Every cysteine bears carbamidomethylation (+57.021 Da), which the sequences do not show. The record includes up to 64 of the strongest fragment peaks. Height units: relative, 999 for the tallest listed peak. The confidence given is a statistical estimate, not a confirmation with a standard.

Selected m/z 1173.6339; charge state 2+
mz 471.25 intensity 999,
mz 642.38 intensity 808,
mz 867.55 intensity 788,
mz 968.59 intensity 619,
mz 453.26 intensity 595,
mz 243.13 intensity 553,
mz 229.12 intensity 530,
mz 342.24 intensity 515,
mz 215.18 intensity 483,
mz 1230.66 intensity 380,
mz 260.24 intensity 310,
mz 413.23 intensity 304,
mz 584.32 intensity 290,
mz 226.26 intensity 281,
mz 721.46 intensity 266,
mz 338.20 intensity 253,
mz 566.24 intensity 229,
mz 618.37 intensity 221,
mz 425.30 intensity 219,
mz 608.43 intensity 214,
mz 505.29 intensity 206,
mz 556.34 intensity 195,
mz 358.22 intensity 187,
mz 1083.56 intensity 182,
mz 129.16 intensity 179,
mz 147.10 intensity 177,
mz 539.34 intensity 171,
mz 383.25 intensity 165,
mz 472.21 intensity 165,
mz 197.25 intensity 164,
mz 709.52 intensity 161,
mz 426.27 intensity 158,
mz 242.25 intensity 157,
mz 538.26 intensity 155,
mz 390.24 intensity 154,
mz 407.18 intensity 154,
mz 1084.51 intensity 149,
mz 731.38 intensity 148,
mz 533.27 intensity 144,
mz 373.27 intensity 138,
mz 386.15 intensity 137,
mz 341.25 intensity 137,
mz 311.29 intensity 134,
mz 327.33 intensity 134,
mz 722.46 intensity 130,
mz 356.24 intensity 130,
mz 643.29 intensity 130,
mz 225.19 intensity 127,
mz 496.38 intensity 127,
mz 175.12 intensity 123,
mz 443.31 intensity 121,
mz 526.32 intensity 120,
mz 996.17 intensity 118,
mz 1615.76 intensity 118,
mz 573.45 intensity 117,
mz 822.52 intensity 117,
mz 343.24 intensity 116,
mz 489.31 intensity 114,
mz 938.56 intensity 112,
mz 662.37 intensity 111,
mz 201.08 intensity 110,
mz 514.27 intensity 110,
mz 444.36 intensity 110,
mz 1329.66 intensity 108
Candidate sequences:
#1 EILDLFGDNVFDTPKPTALLK | 99%
Mods: none
Chemical formula: C109H172N24O33
Theoretical neutral mass: 2345.2519 Da
Share of listed intensity explained: 58%
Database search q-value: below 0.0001
Precursor neutral mass: 2345.253 Da
Matched peaks:
- y1-H2O, 129.16
- y1, 147.10
- a2, 215.18
- b2-H2O, 225.19
- y2-H2O, 242.25
- b2, 243.13
- y2, 260.24
- b3-H2O, 338.20
- b3, 356.24
- y3, 373.27
- a4, 443.31
- b4-H2O, 453.26
- b4, 471.25
- b4 isotope, 472.21
- a5, 556.34
- b5-H2O, 566.24
- b5, 584.32
- y6, 642.38
- y6 isotope, 643.29
- b6, 731.38
- y8, 867.55
- y17++, 938.56
- y9, 968.59
- y18++, 996.17
- y10, 1083.56
- y10 isotope, 1084.51
- y11, 1230.66
- y12, 1329.66
- y15, 1615.76

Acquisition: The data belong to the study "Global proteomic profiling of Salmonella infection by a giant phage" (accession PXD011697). The sample was sourced from Salmonella phage SPN3US. Experimental condition: material: cells; medium: M9CA medium with glucose. The digest was prepared with trypsin. Acquisition instrument: Orbitrap Fusion Lumos. Fragments were measured at unit resolution, so match them within 0.5 m/z.